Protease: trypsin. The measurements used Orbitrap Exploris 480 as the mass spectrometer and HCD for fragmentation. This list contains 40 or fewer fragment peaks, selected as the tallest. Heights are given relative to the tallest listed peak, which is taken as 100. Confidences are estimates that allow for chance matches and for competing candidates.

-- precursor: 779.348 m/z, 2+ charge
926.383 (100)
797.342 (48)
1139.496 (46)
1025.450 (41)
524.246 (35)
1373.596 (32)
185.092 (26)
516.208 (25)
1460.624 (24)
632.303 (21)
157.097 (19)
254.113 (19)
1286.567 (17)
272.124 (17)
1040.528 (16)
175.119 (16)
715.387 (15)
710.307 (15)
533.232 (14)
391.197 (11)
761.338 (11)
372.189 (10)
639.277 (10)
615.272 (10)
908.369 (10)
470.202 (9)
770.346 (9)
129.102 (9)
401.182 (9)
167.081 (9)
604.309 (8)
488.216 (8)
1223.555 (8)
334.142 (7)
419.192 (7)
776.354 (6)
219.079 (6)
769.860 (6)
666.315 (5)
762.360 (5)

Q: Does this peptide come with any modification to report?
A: No modification to report.

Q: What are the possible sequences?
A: PSSFNVESADGYER
Chance of being right: 99%

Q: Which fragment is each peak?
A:
* 175.119 = y1
* 524.246 = y4
* 639.277 = y5
* 710.307 = y6
* 797.342 = y7
* 926.383 = y8
* 1025.450 = y9
* 1139.496 = y10
* 1286.567 = y11
* 1373.596 = y12
* 1460.624 = y13
* 185.092 = b2
* 272.124 = b3
* 419.192 = b4
* 533.232 = b5
* 632.303 = b6
* 761.338 = b7
* 908.369 = y8-H2O
* 167.081 = b2-H2O
* 254.113 = b3-H2O
* 401.182 = b4-H2O
* 516.208 = b5-NH3
* 615.272 = b6-NH3
* 157.097 = a2
* 391.197 = a4
* 604.309 = a6
* 770.346 = prec-H2O^2

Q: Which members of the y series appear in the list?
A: y1, y4, y5, y6, y7, y8, y9, y10, y11, y12 and y13.

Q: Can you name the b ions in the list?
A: b2, b3, b4, b5, b6 and b7.

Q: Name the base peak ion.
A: The signal at m/z 926.383 is annotated y8: the last 8 residues (ESADGYER), charge 1+.

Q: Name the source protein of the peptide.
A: Methyltransferase (RL2939, Q1MF45, Rhizobium johnstonii), residues 2 to 15; the same sequence is also encoded elsewhere (other genes: 15).